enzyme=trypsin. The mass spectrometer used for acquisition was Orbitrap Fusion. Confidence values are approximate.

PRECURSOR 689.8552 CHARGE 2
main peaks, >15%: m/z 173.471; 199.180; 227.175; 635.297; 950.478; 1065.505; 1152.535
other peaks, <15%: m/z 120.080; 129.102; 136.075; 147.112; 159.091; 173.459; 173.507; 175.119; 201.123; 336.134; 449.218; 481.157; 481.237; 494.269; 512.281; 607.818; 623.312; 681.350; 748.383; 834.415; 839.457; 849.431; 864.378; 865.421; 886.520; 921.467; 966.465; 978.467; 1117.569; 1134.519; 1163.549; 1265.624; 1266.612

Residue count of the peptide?
11 residues long.

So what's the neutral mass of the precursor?
1377.696 Da, where the mass equals 2 times (m/z − 1.00728).

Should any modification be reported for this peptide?
Yes. Present: carboxymethylation on C10.

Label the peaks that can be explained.
- y1 +R, 175.119
- y2 +C[Carboxymethyl], 336.134
- y3 +L, 449.218
- y4 +W, 635.297
- y5 +L, 748.383
- y6 +T, 849.431
- y7 +T, 950.478
- y8 +D, 1065.505
- y9 +S, 1152.535
- y10 +L, 1265.624
- b2 +IL, 227.175
- y9-H2O, 1134.519
- a2, 199.180
- int(LS), 201.123
- imm. W, 159.091

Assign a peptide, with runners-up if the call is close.
ILSDTTLWLC[Carboxymethyl]R
Certainty: firm, 99%

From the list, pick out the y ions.
y1, y2, y3, y4, y5, y6, y7, y8, y9 and y10.

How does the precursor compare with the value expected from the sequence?
The deviation from the calculated m/z of 689.8554 is -0.3 ppm.

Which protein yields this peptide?
Pyridoxal-dependent decarboxylase domain-containing protein 1 (A0A8D1W975), residues 195 to 205; number of other genes with the same peptide: 39.

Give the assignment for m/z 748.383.
Ion: y5. m/z: 748.383. Corresponds to the last 5 residues (LWLCR), charge 1+.